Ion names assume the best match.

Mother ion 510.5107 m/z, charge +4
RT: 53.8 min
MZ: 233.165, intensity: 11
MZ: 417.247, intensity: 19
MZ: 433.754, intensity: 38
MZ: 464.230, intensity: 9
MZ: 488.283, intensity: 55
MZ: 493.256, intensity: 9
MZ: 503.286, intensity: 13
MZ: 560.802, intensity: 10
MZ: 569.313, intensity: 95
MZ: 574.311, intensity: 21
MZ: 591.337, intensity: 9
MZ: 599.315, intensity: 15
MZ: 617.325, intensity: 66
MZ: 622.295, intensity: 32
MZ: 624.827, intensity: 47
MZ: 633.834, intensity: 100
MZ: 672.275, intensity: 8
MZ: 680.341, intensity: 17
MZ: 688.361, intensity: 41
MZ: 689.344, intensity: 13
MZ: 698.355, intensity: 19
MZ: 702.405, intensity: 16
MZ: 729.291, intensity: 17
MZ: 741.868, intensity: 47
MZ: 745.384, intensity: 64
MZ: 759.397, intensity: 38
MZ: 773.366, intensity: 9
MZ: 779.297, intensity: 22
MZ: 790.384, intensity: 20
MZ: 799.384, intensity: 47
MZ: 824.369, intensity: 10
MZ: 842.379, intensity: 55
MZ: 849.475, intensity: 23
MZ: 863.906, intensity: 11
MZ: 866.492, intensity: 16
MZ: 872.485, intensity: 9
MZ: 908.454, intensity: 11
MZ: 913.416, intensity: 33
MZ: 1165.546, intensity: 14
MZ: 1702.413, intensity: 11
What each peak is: 433.75 (y(6)++), 503.29 (y(8)-NH3++), 560.80 (y(9)-NH3++), 569.31 (y(9)++), 574.31 (y(4)-NH3), 591.34 (y(4)), 624.83 (y(10)-H2O++), 633.83 (y(10)++), 680.34 (parent+++), 689.34 (y(11)-H2O++), 698.36 (y(11)++), 702.41 (y(5)-NH3), 741.87 (y(12)++), 773.37 (b(7)), 790.38 (y(13)-H2O++), 799.38 (y(13)++), 849.48 (y(6)-NH3), 863.91 (y(14)++), 866.49 (y(6))
Leading candidate: IKAEDSEEN[+0.9840]GVFKYRPR
Probability: 95%
Elemental formula: C89H139N25O30
Theoretical neutral mass: 2038.0120 Da
Precursor error: +0.8 ppm
Share of listed intensity explained: 51%
Cleavages seen: 8 of 16
Organism: Mus musculus
Neutral mass: 2038.014 Da

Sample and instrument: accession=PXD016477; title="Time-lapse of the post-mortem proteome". The origin of the sample is Mus musculus. The sample: strain: CBB6F1; material: mandible (dentary); genotype: wild type; treatment: post-mortem at 21 °C; time: 24 h post-mortem. The protein sample was treated with trypsin for digestion. MS used: Q Exactive.